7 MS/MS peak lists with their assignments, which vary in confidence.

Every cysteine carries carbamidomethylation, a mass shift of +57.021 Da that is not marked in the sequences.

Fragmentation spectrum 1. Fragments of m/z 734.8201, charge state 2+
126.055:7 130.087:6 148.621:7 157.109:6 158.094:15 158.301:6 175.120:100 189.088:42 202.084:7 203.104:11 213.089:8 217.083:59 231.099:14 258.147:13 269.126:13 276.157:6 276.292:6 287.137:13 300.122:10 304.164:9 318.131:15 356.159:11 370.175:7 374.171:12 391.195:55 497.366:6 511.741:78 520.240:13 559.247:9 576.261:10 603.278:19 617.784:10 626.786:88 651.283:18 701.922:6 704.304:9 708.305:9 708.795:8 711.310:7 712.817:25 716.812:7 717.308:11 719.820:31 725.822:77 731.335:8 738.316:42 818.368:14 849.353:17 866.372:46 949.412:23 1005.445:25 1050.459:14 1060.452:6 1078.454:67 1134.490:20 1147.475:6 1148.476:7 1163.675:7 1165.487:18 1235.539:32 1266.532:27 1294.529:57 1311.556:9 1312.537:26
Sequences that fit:
1. SETERQSMESER: 99%
Monoisotopic mass: 1467.6260 Da
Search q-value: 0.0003
Specificity: one end was not made by the enzyme
Peaks accounted for: 175.12 (y1 +R) | 304.16 (y2 +E) | 391.20 (y3 +S) | 520.24 (y4 +E) | 651.28 (y5 +M) | 738.32 (y6 +S) | 866.37 (y7 +Q) | 511.74 (y8(2+) +R) | 576.26 (y9(2+) +E) | 626.79 (y10(2+) +T) | 217.08 (b2 +SE) | 318.13 (b3 +T) | 603.28 (b5 +ER) | 731.34 (b6 +Q) | 818.37 (b7 +S) | 949.41 (b8 +M) | 1078.45 (b9 +E) | 1165.49 (b10 +S) | 1294.53 (b11 +E) | 157.11 (y1-H2O) | 158.09 (y1-NH3) | 287.14 (y2-NH3) | 374.17 (y3-NH3) | 849.35 (y7-NH3) | 1005.45 (y8-NH3) | 1134.49 (y9-NH3) | 1235.54 (y10-NH3) | 617.78 (y10-H2O(2+)) | 300.12 (b3-H2O) | 1060.45 (b9-H2O) | 1147.48 (b10-H2O) | 189.09 (a2) | 1050.46 (a9) | 1266.53 (a11) | 725.82 (precursor-H2O(2+)) | 203.10 (int. ET-CO) | 213.09 (int. ET-H2O) | 231.10 (int. ET) | 1148.48 (b10-H2O 13C)

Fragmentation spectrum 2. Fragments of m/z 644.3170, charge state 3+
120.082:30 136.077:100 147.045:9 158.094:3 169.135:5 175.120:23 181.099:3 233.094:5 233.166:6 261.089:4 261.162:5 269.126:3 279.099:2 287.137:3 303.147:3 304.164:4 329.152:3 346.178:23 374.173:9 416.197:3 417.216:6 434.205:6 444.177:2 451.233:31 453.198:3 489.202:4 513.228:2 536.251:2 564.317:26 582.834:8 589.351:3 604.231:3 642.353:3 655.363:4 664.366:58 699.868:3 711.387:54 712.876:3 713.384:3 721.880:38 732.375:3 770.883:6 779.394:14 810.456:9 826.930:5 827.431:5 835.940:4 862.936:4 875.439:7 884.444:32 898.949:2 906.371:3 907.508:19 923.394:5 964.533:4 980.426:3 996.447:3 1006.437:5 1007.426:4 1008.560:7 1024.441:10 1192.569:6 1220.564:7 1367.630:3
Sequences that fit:
1. YN[-17.0265]LDDYRTPVFIFER: 75%
Peaks accounted for: 175.12 (y1 +R) | 304.16 (y2 +E) | 451.23 (y3 +F) | 564.32 (y4 +I) | 711.39 (y5 +F) | 810.46 (y6 +V) | 907.51 (y7 +P) | 1008.56 (y8 +T) | 582.83 (y9(2+) +R) | 664.37 (y10(2+) +Y) | 721.88 (y11(2+) +D) | 779.39 (y12(2+) +D) | 835.94 (y13(2+) +L) | 884.44 (y14(2+) +N[-17.0265]) | 261.09 (b2 +YN[-17.0265]) | 374.17 (b3 +L) | 489.20 (b4 +D) | 604.23 (b5 +D) | 923.39 (b7 +YR) | 1024.44 (b8 +T) | 1220.56 (b10 +PV) | 1367.63 (b11 +F) | 158.09 (y1-NH3) | 287.14 (y2-NH3) | 434.21 (y3-NH3) | 655.36 (y10-H2O(2+)) | 712.88 (y11-H2O(2+)) | 770.88 (y12-NH3(2+)) | 826.93 (y13-H2O(2+)) | 827.43 (y13-NH3(2+)) | 875.44 (y14-H2O(2+)) | 906.37 (b7-NH3) | 453.20 (b7-H2O(2+)) | 1006.44 (b8-H2O) | 1007.43 (b8-NH3) | 233.09 (a2) | 346.18 (a3) | 996.45 (a8) | 1192.57 (a10) | 233.17 (int. FI-CO) | 261.16 (int. FI) | 279.10 (int. DY) | 536.25 (int. DYRT) | 120.08 (F immonium) | 136.08 (Y immonium) | 713.38 (y11-H2O(2+) 13C)

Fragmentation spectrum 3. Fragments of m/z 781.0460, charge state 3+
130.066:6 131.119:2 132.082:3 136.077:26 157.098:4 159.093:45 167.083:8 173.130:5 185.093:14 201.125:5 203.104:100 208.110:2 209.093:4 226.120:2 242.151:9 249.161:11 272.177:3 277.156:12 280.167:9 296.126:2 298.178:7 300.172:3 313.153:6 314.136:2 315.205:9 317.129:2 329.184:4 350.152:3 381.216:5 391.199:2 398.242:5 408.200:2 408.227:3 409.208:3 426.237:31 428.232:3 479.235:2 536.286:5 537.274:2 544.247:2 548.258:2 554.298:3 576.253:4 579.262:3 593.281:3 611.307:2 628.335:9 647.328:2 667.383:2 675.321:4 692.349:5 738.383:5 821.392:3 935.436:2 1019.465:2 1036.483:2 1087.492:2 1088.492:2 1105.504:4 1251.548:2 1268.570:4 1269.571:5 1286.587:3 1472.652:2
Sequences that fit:
1. IYMANVENTSYWLQPSLQPS: 99%
Monoisotopic mass: 2340.1096 Da
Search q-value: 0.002
Specificity: one end was not made by the enzyme
Peaks accounted for: 203.10 (y2 +PS) | 628.34 (y6) | 277.16 (b2 +IY) | 408.20 (b3 +M) | 479.24 (b4 +A) | 593.28 (b5 +N) | 692.35 (b6 +V) | 821.39 (b7 +E) | 935.44 (b8 +N) | 1036.48 (b9 +T) | 1286.59 (b11 +SY) | 1472.65 (b12 +W) | 185.09 (y2-H2O) | 313.15 (y3-H2O) | 314.14 (y3-NH3) | 426.24 (y4-H2O) | 611.31 (y6-NH3) | 738.38 (y7-H2O) | 576.25 (b5-NH3) | 675.32 (b6-NH3) | 1019.47 (b9-NH3) | 1105.50 (b10-H2O) | 1268.57 (b11-H2O) | 249.16 (a2) | 173.13 (int. SL-CO) | 201.13 (int. SL) | 226.12 (int. QP) | 242.15 (int. LQ) | 272.18 (int. WL-CO) | 280.17 (int. PSL-H2O) | 298.18 (int. PSL) | 300.17 (int. WL) | 317.13 (int. MAN) | 329.18 (int. SLQ) | 350.15 (int. YW) | 428.23 (int. WLQ) | 136.08 (Y immonium) | 159.09 (W immonium) | 1269.57 (b11-H2O 13C)

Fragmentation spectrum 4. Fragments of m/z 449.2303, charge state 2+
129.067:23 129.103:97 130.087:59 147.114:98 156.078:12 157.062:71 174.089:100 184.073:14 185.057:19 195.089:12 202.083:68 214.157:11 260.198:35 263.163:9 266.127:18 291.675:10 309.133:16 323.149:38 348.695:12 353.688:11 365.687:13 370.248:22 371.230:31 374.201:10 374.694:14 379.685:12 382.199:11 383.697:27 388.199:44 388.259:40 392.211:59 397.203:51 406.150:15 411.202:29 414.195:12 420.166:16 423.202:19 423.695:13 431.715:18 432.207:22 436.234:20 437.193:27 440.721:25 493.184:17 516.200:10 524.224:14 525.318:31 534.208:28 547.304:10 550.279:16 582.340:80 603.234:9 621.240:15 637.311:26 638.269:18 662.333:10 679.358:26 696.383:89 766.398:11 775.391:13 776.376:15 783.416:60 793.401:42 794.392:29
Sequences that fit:
1. NSNGHQLK: 99%
Monoisotopic mass: 896.4464 Da
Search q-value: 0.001
Specificity: one end was not made by the enzyme
Peaks accounted for: 147.11 (y1 +K) | 260.20 (y2 +L) | 388.26 (y3 +Q) | 525.32 (y4 +H) | 263.16 (y4(2+)) | 582.34 (y5 +G) | 291.68 (y5(2+)) | 696.38 (y6 +N) | 348.70 (y6(2+)) | 783.42 (y7 +S) | 392.21 (y7(2+)) | 202.08 (b2 +NS) | 638.27 (b6) | 129.10 (y1-H2O) | 130.09 (y1-NH3) | 370.25 (y3-H2O) | 371.23 (y3-NH3) | 679.36 (y6-NH3) | 383.70 (y7-NH3(2+)) | 184.07 (b2-H2O) | 185.06 (b2-NH3) | 493.18 (b5-NH3) | 621.24 (b6-NH3) | 174.09 (a2) | 440.72 (precursor-NH3(2+)) | 195.09 (int. GH) | 266.13 (int. HQ) | 309.13 (int. NGH) | 323.15 (int. GHQ) | 436.23 (int. GHQL) | 437.19 (int. NGHQ)

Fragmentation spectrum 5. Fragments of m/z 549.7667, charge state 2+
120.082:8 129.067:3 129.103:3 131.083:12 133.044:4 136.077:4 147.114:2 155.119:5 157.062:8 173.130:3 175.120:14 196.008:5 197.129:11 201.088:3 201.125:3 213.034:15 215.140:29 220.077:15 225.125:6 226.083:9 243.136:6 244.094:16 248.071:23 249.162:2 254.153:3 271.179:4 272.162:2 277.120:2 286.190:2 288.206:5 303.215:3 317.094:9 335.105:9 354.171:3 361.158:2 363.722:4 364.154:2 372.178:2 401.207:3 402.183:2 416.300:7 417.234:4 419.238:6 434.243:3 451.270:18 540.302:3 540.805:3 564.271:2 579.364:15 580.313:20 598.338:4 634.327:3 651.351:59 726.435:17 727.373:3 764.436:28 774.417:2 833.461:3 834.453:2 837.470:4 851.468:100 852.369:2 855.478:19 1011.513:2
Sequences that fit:
1. SCSLAEYIR: 99%
Monoisotopic mass: 1097.5175 Da
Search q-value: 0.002
Specificity: one end was not made by the enzyme
Peaks accounted for: 175.12 (y1 +R) | 288.21 (y2 +I) | 451.27 (y3 +Y) | 580.31 (y4 +E) | 651.35 (y5 +A) | 764.44 (y6 +L) | 851.47 (y7 +S) | 248.07 (b2 +SC) | 335.11 (b3 +S) | 271.18 (y2-NH3) | 434.24 (y3-NH3) | 634.33 (y5-NH3) | 833.46 (y7-H2O) | 417.23 (y7-H2O(2+)) | 317.09 (b3-H2O) | 220.08 (a2) | 173.13 (int. SL-CO) | 201.09 (int. AE) | 201.13 (int. SL) | 254.15 (int. SLA-H2O) | 272.16 (int. SLA) | 361.16 (int. CSL) | 364.15 (int. AEY) | 401.21 (int. SLAE) | 133.04 (C(cam) immonium) | 136.08 (Y immonium)

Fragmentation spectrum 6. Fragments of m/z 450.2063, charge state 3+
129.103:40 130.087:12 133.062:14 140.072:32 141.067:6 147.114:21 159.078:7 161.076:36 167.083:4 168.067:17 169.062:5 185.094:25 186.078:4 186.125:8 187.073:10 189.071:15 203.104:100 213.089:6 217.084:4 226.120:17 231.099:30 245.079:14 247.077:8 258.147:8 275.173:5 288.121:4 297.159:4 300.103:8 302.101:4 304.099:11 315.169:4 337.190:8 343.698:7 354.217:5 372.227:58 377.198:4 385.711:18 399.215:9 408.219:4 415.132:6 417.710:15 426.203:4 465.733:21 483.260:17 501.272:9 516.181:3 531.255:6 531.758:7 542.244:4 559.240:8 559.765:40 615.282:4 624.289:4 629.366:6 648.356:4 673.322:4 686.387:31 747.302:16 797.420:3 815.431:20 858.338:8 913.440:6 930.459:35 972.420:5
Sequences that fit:
1. TEGMDEGKEPQK: 99%
Monoisotopic mass: 1347.5976 Da
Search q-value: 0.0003
Specificity: one end was not made by the enzyme
Peaks accounted for: 147.11 (y1 +K) | 275.17 (y2 +Q) | 372.23 (y3 +P) | 501.27 (y4 +E) | 629.37 (y5 +K) | 686.39 (y6 +G) | 343.70 (y6(2+)) | 815.43 (y7 +E) | 408.22 (y7(2+)) | 930.46 (y8 +D) | 465.73 (y8(2+)) | 531.26 (y9(2+) +M) | 559.77 (y10(2+) +G) | 624.29 (y11(2+) +E) | 231.10 (b2 +TE) | 288.12 (b3 +G) | 129.10 (y1-H2O) | 130.09 (y1-NH3) | 258.15 (y2-NH3) | 354.22 (y3-H2O) | 483.26 (y4-H2O) | 797.42 (y7-H2O) | 399.22 (y7-H2O(2+)) | 913.44 (y8-NH3) | 615.28 (y11-H2O(2+)) | 213.09 (b2-H2O) | 516.18 (b5-H2O) | 203.10 (a2) | 159.08 (int. EG-CO) | 161.08 (int. GM-CO) | 169.06 (int. EG-H2O) | 186.13 (int. GK) | 187.07 (int. EG) | 189.07 (int. GM) | 217.08 (int. DE-CO) | 226.12 (int. PQ) | 245.08 (int. DE) | 247.08 (int. MD) | 297.16 (int. EGK-H2O) | 302.10 (int. DEG) | 304.10 (int. GMD) | 315.17 (int. EGK) | 531.76 (y9(2+) 13C)

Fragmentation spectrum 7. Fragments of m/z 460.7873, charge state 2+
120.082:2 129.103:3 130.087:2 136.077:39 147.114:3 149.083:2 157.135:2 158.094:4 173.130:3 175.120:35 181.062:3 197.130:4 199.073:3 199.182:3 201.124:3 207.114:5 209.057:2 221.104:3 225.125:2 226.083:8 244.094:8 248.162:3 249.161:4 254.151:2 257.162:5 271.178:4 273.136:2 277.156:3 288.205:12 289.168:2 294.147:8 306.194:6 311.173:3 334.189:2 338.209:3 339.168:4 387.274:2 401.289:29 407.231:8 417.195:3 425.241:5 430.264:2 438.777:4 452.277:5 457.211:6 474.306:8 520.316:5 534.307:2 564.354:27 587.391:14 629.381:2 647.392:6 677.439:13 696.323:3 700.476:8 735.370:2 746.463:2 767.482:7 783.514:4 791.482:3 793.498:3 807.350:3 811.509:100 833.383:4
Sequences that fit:
1. HT[-18.0106]LLSLVR: 90%
Monoisotopic mass: 919.5603 Da
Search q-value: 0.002
Peaks accounted for: 175.12 (y1 +R) | 387.27 (y3 +LV) | 474.31 (y4 +S) | 587.39 (y5 +L) | 700.48 (y6 +L) | 783.51 (y7 +T[-18.0106]) | 221.10 (b2 +HT[-18.0106]) | 334.19 (b3 +L) | 534.31 (b5 +LS) | 647.39 (b6 +L) | 746.46 (b7 +V) | 158.09 (y1-NH3) | 257.16 (y2-NH3) | 629.38 (b6-H2O) | 306.19 (a3) | 452.28 (precursor-NH3(2+))

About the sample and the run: enzyme=trypsin. Instrument: Orbitrap Exploris 480 (fragmentation by HCD).